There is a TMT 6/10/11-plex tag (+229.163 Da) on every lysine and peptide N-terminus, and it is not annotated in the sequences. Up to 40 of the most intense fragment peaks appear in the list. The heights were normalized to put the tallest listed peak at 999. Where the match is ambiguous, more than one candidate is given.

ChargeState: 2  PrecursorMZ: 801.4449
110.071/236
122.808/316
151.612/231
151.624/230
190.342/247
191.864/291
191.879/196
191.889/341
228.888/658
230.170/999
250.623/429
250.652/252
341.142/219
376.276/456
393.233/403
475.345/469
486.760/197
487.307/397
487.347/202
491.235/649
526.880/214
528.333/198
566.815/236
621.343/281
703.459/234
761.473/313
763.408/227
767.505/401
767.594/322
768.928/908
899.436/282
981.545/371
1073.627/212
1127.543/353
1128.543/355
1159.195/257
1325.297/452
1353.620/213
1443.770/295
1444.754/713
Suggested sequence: YIDYDLDVK
ID confidence: very high
Modifications: only the fixed ones | Chemical formula: C69[13C]8H118N12[15N]2O22 | Error: -0.1 ppm | Neutral mass: 1600.875 Da | Residues the ladder does not order: I2-D3, Y4-D5, L6-D7
Peaks accounted for:
230.170	tag ion
376.276	y(1)
393.233	b(1)
475.345	y(2)
621.343	b(3)
703.459	y(4)
899.436	b(5)
981.545	y(6)
1127.543	b(7)
1128.543	b(7) isotope

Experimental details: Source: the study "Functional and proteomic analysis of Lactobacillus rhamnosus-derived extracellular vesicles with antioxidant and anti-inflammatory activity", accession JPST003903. This sample is of Lacticaseibacillus rhamnosus origin. The sample: strain: BS-Pro-8 (KCTC 15876BP); material: bacterial vesicles (extracellular vesicles and cell-derived vesicles, pooled); method: TMT 6-plex, nano-LC C18, Orbitrap Exploris 480; tmt channels: extracellular vesicles and cell-derived vesicles. Peptides were produced with trypsin as the protease. The peptide ions were fragmented by HCD.